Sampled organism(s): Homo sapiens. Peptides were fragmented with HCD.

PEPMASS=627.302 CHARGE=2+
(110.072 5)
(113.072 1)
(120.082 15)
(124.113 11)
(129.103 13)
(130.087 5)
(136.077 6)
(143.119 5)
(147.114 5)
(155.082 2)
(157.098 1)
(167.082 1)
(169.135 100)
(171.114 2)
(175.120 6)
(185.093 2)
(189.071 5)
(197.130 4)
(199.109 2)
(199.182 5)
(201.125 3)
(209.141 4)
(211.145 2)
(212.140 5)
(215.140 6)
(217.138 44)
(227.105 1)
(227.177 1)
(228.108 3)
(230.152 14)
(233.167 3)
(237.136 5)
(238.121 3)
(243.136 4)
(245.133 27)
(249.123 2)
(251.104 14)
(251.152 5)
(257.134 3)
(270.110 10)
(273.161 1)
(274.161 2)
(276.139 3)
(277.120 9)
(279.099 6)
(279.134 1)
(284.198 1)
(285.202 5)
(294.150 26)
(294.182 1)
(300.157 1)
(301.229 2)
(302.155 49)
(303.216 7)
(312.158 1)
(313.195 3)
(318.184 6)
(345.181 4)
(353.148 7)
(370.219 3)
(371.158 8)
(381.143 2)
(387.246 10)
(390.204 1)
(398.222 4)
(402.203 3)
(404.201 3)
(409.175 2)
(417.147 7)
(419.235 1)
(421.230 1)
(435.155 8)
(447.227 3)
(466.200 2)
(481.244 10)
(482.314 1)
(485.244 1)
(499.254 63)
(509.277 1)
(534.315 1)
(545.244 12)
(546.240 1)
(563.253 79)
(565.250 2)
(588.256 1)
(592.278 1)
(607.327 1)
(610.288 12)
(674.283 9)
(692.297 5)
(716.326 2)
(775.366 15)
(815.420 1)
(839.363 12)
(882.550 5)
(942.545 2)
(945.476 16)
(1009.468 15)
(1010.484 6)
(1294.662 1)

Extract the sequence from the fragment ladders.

Converting the precursor at m/z 627.302 (2+) to neutral mass gives 1252.589 Da.

The y-ion series, read from the C-terminus, with a start of 19.018 (water plus a proton):
y1 147.114: +128.096 = K
y2 294.150: +147.036 = M(+15.99)
y3 409.175: +115.025 = D
y4 466.200: +57.025 = G
y5 563.253: +97.053 = P
y6 692.297: +129.044 = E
y7 839.363: +147.066 = F
y9 1009.468: +170.105 = possibly A + V, or G + L/I (order not shown)
Gap between the last y ion and the whole peptide (MH+): 244.13 = possibly F + P, or L/I + M (order not shown)

Reading the b ions from the N-terminus, with a proton (1.007) as the start:
b2 245.133: +244.126 = possibly F + P, or L/I + M (order not shown)
b3 302.155: +57.022 = G

Across the two ladders, b 302.155 to the complement of y 839.363: 113.09 = L/I

These steps get as far as (244.126 Da)GLFEPGDM(ox)K, leaving the gaps open. Mass does not tell L from I, so L stands for either.

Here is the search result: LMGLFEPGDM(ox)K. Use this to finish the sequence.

LM weighs 244.125, for the gap of 244.126.
Peptide mass: 1252.583 Da (calculated).

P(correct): 99%
Peak labels:
mz,ion
563.253,y5
499.254,y5-CH4SO
302.155,b3
217.138,a2
245.133,b2
294.150,y2
945.476,y9-CH4SO
1009.468,y9
120.082,imm F
775.366,y7-CH4SO
230.152,y2-CH4SO
129.103,y1-H2O
545.244,y5-H2O
839.363,y7
270.110,int. PGD
277.120,y2-NH3
674.283,y6-H2O
417.147,int. PGDM(ox)
318.184,int. GLF
147.114,y1
692.297,y6
130.087,y1-NH3
345.181,y3-CH4SO
276.139,y2-H2O
402.203,y4-CH4SO
447.227,int. GLFE
409.175,y3
466.200,y4
274.161,a3
390.204,int. LFE